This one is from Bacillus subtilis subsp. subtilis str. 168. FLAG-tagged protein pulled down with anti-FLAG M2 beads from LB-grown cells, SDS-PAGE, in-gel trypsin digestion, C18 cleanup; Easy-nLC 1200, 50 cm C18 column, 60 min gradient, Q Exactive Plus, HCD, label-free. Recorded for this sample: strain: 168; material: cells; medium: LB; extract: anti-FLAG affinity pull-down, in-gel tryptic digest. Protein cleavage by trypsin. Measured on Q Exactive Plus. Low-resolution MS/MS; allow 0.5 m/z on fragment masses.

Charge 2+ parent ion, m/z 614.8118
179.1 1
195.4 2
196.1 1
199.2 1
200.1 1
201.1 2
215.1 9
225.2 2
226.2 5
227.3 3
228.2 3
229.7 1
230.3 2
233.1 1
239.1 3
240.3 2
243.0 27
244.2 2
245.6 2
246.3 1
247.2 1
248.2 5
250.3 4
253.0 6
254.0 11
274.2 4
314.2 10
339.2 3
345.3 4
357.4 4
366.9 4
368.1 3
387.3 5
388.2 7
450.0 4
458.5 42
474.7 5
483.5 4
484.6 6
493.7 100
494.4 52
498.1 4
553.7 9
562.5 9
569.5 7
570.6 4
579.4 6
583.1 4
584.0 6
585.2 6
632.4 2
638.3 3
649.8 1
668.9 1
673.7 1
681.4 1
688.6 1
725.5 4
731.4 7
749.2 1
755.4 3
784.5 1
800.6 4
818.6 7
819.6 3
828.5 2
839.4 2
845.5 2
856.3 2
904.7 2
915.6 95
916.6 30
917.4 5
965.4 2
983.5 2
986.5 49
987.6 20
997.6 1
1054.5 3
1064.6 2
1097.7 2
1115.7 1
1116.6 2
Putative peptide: IEAPSQEEVAR, 99%
Elemental formula: C51H85N15O20; Precursor error: -0.4 ppm; Bond coverage: 8 of 10; From protein: ATP-dependent RNA helicase DbpA (dbpA, P42305); Measured neutral mass: 1227.609 Da; Residues whose order the peaks leave open: I1-E2, Q6-E7
Annotation:
345.3 → y3
731.4 → y6
818.6 → y7
915.6 → y8
458.5 → y8^2
986.5 → y9
493.7 → y9^2
243.0 → b2
314.2 → b3
498.1 → b5
755.4 → b7
983.5 → b9
1054.5 → b10
215.1 → a2
819.6 → y7 13C
916.6 → y8 13C
987.6 → y9 13C